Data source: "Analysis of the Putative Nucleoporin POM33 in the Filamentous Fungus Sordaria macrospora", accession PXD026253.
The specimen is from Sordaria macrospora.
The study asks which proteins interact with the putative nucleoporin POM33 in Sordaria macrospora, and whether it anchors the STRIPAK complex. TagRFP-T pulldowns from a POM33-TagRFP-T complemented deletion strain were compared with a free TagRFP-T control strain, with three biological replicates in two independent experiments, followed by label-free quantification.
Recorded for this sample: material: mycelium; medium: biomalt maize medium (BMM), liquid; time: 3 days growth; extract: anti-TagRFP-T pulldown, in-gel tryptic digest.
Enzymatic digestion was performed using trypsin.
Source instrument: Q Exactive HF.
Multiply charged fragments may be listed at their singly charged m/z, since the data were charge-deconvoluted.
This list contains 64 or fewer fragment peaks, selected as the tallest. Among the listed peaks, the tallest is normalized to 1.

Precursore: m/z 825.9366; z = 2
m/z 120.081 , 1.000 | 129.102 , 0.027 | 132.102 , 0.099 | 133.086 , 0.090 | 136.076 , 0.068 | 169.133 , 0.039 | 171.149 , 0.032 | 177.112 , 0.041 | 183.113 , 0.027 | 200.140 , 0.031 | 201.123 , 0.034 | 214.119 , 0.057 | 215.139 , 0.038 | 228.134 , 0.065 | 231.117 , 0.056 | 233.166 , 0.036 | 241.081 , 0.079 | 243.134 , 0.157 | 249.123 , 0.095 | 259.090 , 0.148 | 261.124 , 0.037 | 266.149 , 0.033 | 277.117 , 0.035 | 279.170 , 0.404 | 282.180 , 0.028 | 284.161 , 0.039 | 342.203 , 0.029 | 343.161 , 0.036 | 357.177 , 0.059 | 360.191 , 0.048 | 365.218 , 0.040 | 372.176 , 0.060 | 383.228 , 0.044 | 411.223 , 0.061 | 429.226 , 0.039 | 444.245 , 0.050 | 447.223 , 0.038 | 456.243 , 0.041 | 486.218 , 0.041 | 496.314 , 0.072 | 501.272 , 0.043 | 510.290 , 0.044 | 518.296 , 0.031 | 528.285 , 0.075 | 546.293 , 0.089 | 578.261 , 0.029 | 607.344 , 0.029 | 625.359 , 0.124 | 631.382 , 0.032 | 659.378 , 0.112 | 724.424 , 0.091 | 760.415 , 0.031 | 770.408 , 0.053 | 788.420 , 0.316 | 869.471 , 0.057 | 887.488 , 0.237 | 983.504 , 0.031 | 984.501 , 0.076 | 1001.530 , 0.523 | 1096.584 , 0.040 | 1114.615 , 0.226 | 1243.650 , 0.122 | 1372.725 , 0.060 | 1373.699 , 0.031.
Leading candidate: YPVSVLEVNLEEFL
P(correct): 98%
Other contenders: nothing close
Mods: none | Chemical formula: C78H119N15O24 | Theoretical neutral mass: 1649.8552 Da | Precursor mass error: +2.1 ppm | Share of listed intensity explained: 83% | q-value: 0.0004 | From protein: phenylalanine--tRNA ligase (SMACR_05125, A0A8S8ZUV8) | Species: Sordaria macrospora | Measured neutral mass: 1649.859 Da | Stretches of unproven order: Y1-P2
Assignments: y1 = 132.102, y2 = 279.170, b2 = 261.124, b3 = 360.191, b4 = 447.223, b5 = 546.293, b6 = 659.378, b7 = 788.420, b8 = 887.488, b9 = 1001.530, b10 = 1114.615, b11 = 1243.650, b5-H2O = 528.285, b7-H2O = 770.408, b8-H2O = 869.471, b9-NH3 = 984.501, a5 = 518.296, a6 = 631.382, internal-NL-CO = 200.140, internal-VN = 214.119, internal-LE-CO = 215.139, internal-NL = 228.134, internal-EE-H2O = 241.081, internal-LE = 243.134, internal-EF-CO = 249.123, internal-EE = 259.090, internal-PVS-H2O = 266.149, internal-EF = 277.117, internal-PVS = 284.161, internal-VLE = 342.203, internal-EVN = 343.161, internal-NLE = 357.177, internal-LEE = 372.176, internal-PVSV = 383.228, internal-LEVN = 456.243, internal-NLEE = 486.218, internal-PVSVL = 496.314, internal-PVSVLE = 625.359, immonium F = 120.081, immonium Y = 136.076